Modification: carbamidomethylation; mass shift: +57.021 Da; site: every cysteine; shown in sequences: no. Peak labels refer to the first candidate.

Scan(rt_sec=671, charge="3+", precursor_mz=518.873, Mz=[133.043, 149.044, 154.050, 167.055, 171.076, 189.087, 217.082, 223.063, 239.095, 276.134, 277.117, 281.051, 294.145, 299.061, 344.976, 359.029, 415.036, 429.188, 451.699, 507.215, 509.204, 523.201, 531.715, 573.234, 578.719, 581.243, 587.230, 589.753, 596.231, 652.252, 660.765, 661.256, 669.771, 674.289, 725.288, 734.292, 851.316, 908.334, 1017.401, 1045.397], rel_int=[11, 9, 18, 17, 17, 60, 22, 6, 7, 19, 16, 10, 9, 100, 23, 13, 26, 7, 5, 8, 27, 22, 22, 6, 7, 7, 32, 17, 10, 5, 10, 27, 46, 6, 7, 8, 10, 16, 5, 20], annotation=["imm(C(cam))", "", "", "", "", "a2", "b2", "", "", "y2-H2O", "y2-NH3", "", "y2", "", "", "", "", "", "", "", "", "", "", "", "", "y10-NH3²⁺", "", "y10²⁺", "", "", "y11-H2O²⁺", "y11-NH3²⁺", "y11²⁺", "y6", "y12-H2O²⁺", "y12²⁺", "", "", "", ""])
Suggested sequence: SECSRTCGEGHQF
Estimated probability: 90%
Molecular formula: C60H91N21O24S2; Source protein: ADAMTS-like protein 2 (Adamtsl2, Q7TSK7); Organism: Mus musculus; Order not shown by the fragments: S4-C7, G8-H11, Q12-F13

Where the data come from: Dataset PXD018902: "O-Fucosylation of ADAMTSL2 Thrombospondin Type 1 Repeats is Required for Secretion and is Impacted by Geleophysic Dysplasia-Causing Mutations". Taxonomy: Mus musculus. Sample details: strain: HEK293T (expression host); material: purified recombinant ADAMTSL2-Myc-6xHis protein. The peptides result from digestion with chymotrypsin. Data were collected with HCD fragmentation on Q Exactive.